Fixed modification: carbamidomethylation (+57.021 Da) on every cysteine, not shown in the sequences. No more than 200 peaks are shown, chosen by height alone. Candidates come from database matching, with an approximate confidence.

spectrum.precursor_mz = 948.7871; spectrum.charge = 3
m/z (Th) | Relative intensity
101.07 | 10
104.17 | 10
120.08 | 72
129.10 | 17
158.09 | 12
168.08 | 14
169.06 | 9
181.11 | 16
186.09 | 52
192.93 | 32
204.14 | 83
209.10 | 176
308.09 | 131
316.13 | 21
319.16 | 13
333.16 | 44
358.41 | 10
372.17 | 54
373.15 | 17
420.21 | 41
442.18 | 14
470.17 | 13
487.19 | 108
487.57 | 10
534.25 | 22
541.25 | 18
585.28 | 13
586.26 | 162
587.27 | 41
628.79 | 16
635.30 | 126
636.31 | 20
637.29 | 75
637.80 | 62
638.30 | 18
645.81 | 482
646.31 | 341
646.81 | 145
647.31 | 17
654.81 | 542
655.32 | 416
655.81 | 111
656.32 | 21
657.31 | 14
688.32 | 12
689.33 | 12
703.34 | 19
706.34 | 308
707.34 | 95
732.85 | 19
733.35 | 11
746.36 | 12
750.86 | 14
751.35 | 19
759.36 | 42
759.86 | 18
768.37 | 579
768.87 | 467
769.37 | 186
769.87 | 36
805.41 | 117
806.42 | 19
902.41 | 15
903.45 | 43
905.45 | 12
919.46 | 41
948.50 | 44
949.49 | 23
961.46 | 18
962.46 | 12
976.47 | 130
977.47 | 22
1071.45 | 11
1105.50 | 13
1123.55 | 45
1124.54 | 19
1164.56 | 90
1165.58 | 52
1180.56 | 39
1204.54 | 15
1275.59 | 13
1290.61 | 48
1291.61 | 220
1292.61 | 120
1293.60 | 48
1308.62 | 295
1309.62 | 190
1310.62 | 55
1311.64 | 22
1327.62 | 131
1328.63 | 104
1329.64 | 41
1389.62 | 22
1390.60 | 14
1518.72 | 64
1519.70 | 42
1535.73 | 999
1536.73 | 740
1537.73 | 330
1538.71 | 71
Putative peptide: GSVDFGRKWDPYKQGFGNVATNTDGK
Certainty: fairly high, 90%
Also possible: none close
Modified residues: none | Elemental formula: C126H186N36O40 | Calculated mass: 2843.3627 Da | Error: -8.2 ppm | Source protein: Fibrinogen beta chain (FGB, P02675) | Neutral mass: 2843.339 Da | Order taken from the database: G1-K13, G25-K26
Marked peaks:
imm. Q 101.07
imm. F 120.08
y1-H2O 129.10
QG-CO internal 158.09
QG internal 186.09
y2 204.14
y3 319.16
QGF internal 333.16
y4 420.21
y5 534.25
y6 635.30
y6 iso1 636.31
y13-H2O^2 645.81
y13-H2O^2 iso1 646.31
y13-H2O^2 iso2 646.81
y13-H2O^2 iso3 647.31
y13^2 654.81
y13^2 iso1 655.32
y13^2 iso2 655.81
y13^2 iso3 656.32
y7-H2O 688.32
y7 706.34
y7 iso1 707.34
y8 805.41
y9-NH3 902.41
y9 919.46
y10 976.47
y10 iso1 977.47
y11 1123.55
y11 iso1 1124.54
y12 1180.56
y13-H2O 1290.61
y13-NH3 1291.61
y13-NH3 iso1 1292.61
y13-NH3 iso2 1293.60
y13 1308.62
y13 iso1 1309.62
y13 iso2 1310.62
y13 iso3 1311.64

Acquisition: This sample is of Homo sapiens origin. Fragmentation was done with HCD.